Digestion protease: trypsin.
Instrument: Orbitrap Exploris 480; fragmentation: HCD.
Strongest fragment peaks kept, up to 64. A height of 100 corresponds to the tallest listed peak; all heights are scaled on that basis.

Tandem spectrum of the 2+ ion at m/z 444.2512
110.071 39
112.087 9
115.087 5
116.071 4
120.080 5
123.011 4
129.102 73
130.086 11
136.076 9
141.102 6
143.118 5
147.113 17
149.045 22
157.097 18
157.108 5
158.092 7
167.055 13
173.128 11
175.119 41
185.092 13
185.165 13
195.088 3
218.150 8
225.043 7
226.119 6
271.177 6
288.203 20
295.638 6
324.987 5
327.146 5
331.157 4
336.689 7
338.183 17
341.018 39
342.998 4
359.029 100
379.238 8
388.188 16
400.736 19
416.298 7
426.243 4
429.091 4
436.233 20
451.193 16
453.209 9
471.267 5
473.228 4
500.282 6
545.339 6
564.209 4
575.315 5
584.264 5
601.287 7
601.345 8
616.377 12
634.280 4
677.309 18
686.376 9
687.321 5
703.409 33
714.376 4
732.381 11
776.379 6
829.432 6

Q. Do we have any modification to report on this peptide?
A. No, none.

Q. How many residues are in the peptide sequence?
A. The peptide is 8 residues long.

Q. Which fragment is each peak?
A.
147.11  y1 +K
416.30  y3 +IR
545.34  y4 +E
616.38  y5 +A
703.41  y6 +S
400.74  y7++ +P
185.09  b2 +SP
129.10  y1-H2O
130.09  y1-NH3
157.10  a2
112.09  imm. R-NH3

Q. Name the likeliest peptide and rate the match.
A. SPSAEIRK - 0.99